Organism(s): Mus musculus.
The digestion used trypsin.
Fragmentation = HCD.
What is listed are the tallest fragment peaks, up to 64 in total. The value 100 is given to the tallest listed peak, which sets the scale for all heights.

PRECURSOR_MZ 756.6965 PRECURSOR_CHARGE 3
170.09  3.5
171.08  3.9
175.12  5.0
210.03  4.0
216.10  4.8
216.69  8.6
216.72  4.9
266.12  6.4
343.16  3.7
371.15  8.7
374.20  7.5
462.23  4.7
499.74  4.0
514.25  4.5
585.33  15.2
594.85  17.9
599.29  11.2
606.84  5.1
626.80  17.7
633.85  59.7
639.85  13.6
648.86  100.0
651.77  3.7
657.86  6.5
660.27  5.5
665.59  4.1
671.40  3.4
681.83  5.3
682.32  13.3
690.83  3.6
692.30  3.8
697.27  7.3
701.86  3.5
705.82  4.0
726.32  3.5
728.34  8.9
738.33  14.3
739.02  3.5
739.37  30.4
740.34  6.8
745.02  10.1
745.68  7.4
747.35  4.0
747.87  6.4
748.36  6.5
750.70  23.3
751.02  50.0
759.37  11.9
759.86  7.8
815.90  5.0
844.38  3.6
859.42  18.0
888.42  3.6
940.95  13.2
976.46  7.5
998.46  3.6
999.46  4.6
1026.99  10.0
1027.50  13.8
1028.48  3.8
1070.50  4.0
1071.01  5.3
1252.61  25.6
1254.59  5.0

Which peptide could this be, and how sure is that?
{"QSTAYSLHQPQGNKEHGTER": 0.99}

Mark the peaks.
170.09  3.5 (?)
171.08  3.9 (?)
175.12  5.0 (y1)
210.03  4.0 (?)
216.10  4.8 (b2)
216.69  8.6 (?)
216.72  4.9 (?)
266.12  6.4 (HQ internal)
343.16  3.7 (?)
371.15  8.7 (b4-NH3)
374.20  7.5 (?)
462.23  4.7 (y4)
499.74  4.0 (b9-H2O++)
514.25  4.5 (y9++)
585.33  15.2 (?)
594.85  17.9 (?)
599.29  11.2 (y5)
606.84  5.1 (?)
626.80  17.7 (y11++)
633.85  59.7 (?)
639.85  13.6 (?)
648.86  100.0 (?)
651.77  3.7 (?)
657.86  6.5 (?)
660.27  5.5 (?)
665.59  4.1 (?)
671.40  3.4 (?)
681.83  5.3 (y12-H2O++)
682.32  13.3 (y12-NH3++)
690.83  3.6 (y12++)
692.30  3.8 (?)
697.27  7.3 (?)
701.86  3.5 (?)
705.82  4.0 (?)
726.32  3.5 (?)
728.34  8.9 (y6)
738.33  14.3 (?)
739.02  3.5 (?)
739.37  30.4 (?)
740.34  6.8 (?)
745.02  10.1 (?)
745.68  7.4 (?)
747.35  4.0 (?)
747.87  6.4 (?)
748.36  6.5 (?)
750.70  23.3 (precursor-H2O+++)
751.02  50.0 (precursor-NH3+++)
759.37  11.9 (y13++)
759.86  7.8 (?)
815.90  5.0 (y14++)
844.38  3.6 (?)
859.42  18.0 (y15++)
888.42  3.6 (b8)
940.95  13.2 (y16++)
976.46  7.5 (y17++)
998.46  3.6 (b9-H2O)
999.46  4.6 (b9-NH3)
1026.99  10.0 (y18++)
1027.50  13.8 (y9)
1028.48  3.8 (?)
1070.50  4.0 (y19++)
1071.01  5.3 (?)
1252.61  25.6 (y11)
1254.59  5.0 (?)